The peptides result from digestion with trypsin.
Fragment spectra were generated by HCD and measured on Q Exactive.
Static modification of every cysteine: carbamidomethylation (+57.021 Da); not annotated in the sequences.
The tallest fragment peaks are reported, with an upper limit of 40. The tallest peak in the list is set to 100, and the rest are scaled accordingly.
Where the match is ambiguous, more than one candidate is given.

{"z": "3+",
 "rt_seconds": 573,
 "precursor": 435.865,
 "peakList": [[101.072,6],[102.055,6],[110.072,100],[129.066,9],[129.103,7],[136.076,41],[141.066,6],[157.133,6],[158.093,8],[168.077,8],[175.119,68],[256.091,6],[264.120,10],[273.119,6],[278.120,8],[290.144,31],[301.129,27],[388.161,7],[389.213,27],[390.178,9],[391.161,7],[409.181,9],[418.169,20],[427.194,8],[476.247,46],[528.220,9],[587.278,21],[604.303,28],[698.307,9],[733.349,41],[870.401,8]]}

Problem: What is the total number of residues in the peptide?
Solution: A total of 11 residues.

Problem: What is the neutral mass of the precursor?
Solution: A neutral mass of 1304.573 Da follows from (m/z − 1.00728) × 3.

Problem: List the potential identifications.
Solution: QGSYHEQSVDR
Chance of being right: 95%

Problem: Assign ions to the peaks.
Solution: 175.119 -> y1 | 290.144 -> y2 | 389.213 -> y3 | 476.247 -> y4 | 604.303 -> y5 | 733.349 -> y6 | 870.401 -> y7 | 273.119 -> b3 | 587.278 -> y5-NH3 | 427.194 -> y7-NH3++ | 168.077 -> b2-H2O | 256.091 -> b3-NH3 | 418.169 -> b4-H2O | 278.120 -> b5-H2O++ | 101.072 -> a1 | 158.093 -> a2 | 301.129 -> internal-YH | 388.161 -> internal-SYH | 102.055 -> imm(E) | 110.072 -> imm(H) | 136.076 -> imm(Y)